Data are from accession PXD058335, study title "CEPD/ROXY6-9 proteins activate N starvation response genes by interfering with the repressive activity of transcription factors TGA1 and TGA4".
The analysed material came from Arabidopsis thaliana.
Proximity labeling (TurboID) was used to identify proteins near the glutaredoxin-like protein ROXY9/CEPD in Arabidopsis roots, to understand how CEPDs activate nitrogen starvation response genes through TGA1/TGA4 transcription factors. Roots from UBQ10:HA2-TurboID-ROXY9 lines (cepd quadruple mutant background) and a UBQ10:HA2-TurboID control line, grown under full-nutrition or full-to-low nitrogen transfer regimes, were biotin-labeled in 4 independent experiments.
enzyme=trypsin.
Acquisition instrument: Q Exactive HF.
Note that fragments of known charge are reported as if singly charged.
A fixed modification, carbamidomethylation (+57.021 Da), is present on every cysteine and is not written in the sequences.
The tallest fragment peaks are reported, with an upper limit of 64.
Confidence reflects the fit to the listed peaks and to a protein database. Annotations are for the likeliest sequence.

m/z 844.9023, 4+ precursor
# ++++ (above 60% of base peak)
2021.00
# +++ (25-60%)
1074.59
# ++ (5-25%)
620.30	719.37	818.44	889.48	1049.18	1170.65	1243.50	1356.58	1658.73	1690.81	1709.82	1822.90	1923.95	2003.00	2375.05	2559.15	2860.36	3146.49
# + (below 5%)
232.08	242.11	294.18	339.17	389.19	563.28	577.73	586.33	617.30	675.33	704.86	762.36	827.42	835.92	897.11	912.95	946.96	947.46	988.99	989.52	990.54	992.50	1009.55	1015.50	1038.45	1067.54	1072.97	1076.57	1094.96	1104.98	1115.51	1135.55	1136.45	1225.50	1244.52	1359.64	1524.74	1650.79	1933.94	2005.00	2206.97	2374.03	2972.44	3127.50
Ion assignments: y(6) (563.28) | y(7) (620.30) | y(8) (719.37) | y(9) (818.44) | y(10) (889.48) | y(13) (1170.65) | y(16)^2+ (762.36) | y(17) (1709.82) | y(18) (1822.90) | y(19) (1923.95) | y(20) (2021.00) | y(21)^2+ (1067.54) | y(29) (2860.36) | y(31)^3+ (1015.50) | y(32)^3+ (1049.18) | b(2) (232.08) | b(13) (1243.50) | b(14) (1356.58) | b(21) (2206.97) | b(23) (2375.05) | b(25) (2559.15) | y(20)-18 (2003.00) | y(32)-18 (3127.50) | b(12)-18^2+ (577.73) | b(13)-18 (1225.50) | b(20)-18^2+ (1038.45) | b(21)-18^2+ (1094.96)
ID: ACTALGDHGDSSALPTLWDSLPAIAVVGGQSSGK + a potassium ion in place of a proton (+37.956 Da) (site open)
Confidence: 0.40
Not ruled out: none close
Precursor neutral mass: 3375.580 Da